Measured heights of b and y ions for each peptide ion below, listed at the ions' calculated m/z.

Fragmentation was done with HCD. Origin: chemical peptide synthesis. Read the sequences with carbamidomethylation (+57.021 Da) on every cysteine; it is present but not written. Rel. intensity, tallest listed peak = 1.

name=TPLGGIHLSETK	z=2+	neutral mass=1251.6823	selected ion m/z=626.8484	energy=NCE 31
Mz 147.113 Int 0.121 <y(1)>
Mz 199.108 Int 0.340 <b(2)>
Mz 248.160 Int 0.378 <y(2)>
Mz 312.192 Int 0.174 <b(3)>
Mz 338.692 Int 0.008 <b(7)^2>
Mz 357.693 Int 0.027 <y(6)^2>
Mz 369.213 Int 0.069 <b(4)>
Mz 377.203 Int 0.036 <y(3)>
Mz 395.235 Int 0.005 <b(8)^2>
Mz 414.235 Int 0.006 <y(7)^2>
Mz 426.235 Int 0.043 <b(5)>
Mz 438.751 Int 0.013 <b(9)^2>
Mz 442.745 Int 0.027 <y(8)^2>
Mz 464.235 Int 0.218 <y(4)>
Mz 471.256 Int 0.147 <y(9)^2>
Mz 503.272 Int 0.044 <b(10)^2>
Mz 527.798 Int 0.319 <y(10)^2>
Mz 539.319 Int 0.048 <b(6)>
Mz 553.796 Int 0.023 <b(11)^2>
Mz 576.325 Int 1.000 <y(11)^2>
Mz 577.319 Int 0.170 <y(5)>
Mz 676.378 Int 0.063 <b(7)>
Mz 714.378 Int 0.285 <y(6)>
Mz 789.462 Int 0.070 <b(8)>
Mz 827.462 Int 0.051 <y(7)>
Mz 876.494 Int 0.031 <b(9)>
Mz 884.484 Int 0.141 <y(8)>
Mz 941.505 Int 0.705 <y(9)>
Mz 1005.536 Int 0.094 <b(10)>
Mz 1054.589 Int 0.383 <y(10)>
Mz 1106.584 Int 0.028 <b(11)>
Mz 1151.642 Int 0.033 <y(11)>

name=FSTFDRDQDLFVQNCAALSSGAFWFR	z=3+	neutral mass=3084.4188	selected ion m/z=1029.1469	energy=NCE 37
Mz 175.119 Int 0.379 <y(1)>
Mz 235.108 Int 0.069 <b(2)>
Mz 322.187 Int 0.209 <y(2)>
Mz 508.267 Int 0.163 <y(3)>
Mz 556.736 Int 0.119 <b(9)^2>
Mz 613.278 Int 0.038 <b(10)^2>
Mz 655.335 Int 0.147 <y(4)>
Mz 686.812 Int 0.034 <b(11)^2>
Mz 726.372 Int 0.097 <y(5)>
Mz 754.352 Int 0.042 <b(6)>
Mz 783.394 Int 0.289 <y(6)>
Mz 800.376 Int 0.032 <b(13)^2>
Mz 869.379 Int 0.146 <b(7)>
Mz 870.426 Int 0.535 <y(7)>
Mz 957.458 Int 1.000 <y(8)>
Mz 997.437 Int 0.077 <b(8)>
Mz 1070.542 Int 0.606 <y(9)>
Mz 1112.464 Int 0.958 <b(9)>
Mz 1141.579 Int 0.552 <y(10)>
Mz 1212.616 Int 0.380 <y(11)>
Mz 1225.548 Int 0.424 <b(10)>
Mz 1372.617 Int 0.616 <b(11)>
Mz 1372.647 Int 0.616 <y(12)>
Mz 1469.682 Int 0.041 <y(25)^2>
Mz 1471.685 Int 0.198 <b(12)>
Mz 1486.690 Int 0.154 <y(13)>
Mz 1599.744 Int 0.074 <b(13)>
Mz 1614.748 Int 0.082 <y(14)>
Mz 1713.787 Int 0.033 <b(14)>
Mz 1713.817 Int 0.033 <y(15)>

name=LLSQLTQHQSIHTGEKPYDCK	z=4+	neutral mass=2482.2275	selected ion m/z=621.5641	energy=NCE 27
Mz 147.113 Int 0.035 <y(1)>
Mz 227.175 Int 0.158 <b(2)>
Mz 307.143 Int 0.083 <y(2)>
Mz 567.267 Int 0.021 <y(14)^3>
Mz 609.953 Int 0.019 <y(15)^3>
Mz 643.635 Int 0.064 <y(16)^3>
Mz 681.330 Int 0.064 <y(17)^3>
Mz 717.838 Int 0.021 <y(12)^2>
Mz 724.016 Int 0.030 <y(18)^3>
Mz 753.027 Int 1.000 <y(19)^3>
Mz 781.867 Int 0.020 <y(13)^2>
Mz 790.722 Int 0.194 <y(20)^3>
Mz 810.381 Int 0.015 <y(6)>
Mz 850.396 Int 0.042 <y(14)^2>
Mz 964.950 Int 0.017 <y(16)^2>
Mz 1021.492 Int 0.048 <y(17)^2>

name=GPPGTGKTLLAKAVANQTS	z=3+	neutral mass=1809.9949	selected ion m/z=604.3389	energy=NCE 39
Mz 106.050 Int 0.160 <y(1)>
Mz 155.081 Int 1.000 <b(2)>
Mz 207.098 Int 0.304 <y(2)>
Mz 252.134 Int 0.069 <b(3)>
Mz 309.156 Int 0.061 <b(4)>
Mz 410.203 Int 0.068 <b(5)>
Mz 445.241 Int 0.017 <y(9)^2>
Mz 558.325 Int 0.025 <y(11)^2>
Mz 561.338 Int 0.019 <b(12)^2>
Mz 595.320 Int 0.092 <b(7)>
Mz 596.856 Int 0.095 <b(13)^2>
Mz 646.390 Int 0.040 <b(14)^2>
Mz 672.896 Int 0.017 <y(13)^2>
Mz 681.909 Int 0.027 <b(15)^2>
Mz 696.367 Int 0.036 <b(8)>
Mz 738.930 Int 0.035 <b(16)^2>
Mz 809.452 Int 0.056 <b(9)>
Mz 818.437 Int 0.015 <y(8)>
Mz 922.536 Int 0.064 <b(10)>
Mz 993.573 Int 0.086 <b(11)>
Mz 1121.668 Int 0.018 <b(12)>
Mz 1192.705 Int 0.016 <b(13)>

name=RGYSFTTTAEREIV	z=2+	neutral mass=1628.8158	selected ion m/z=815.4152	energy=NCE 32
Mz 231.170 Int 0.193 <y(2)>
Mz 516.314 Int 0.708 <y(4)>
Mz 635.812 Int 0.867 <b(11)^2>
Mz 700.334 Int 1.000 <b(12)^2>
Mz 756.876 Int 0.662 <b(13)^2>
Mz 813.389 Int 0.149 <b(7)>
Mz 817.441 Int 0.135 <y(7)>
Mz 914.437 Int 0.371 <b(8)>
Mz 918.489 Int 0.192 <y(8)>
Mz 985.474 Int 0.277 <b(9)>
Mz 1019.537 Int 0.244 <y(9)>
Mz 1114.516 Int 0.687 <b(10)>
Mz 1166.605 Int 0.162 <y(10)>
Mz 1253.637 Int 0.321 <y(11)>
Mz 1473.722 Int 0.353 <y(13)>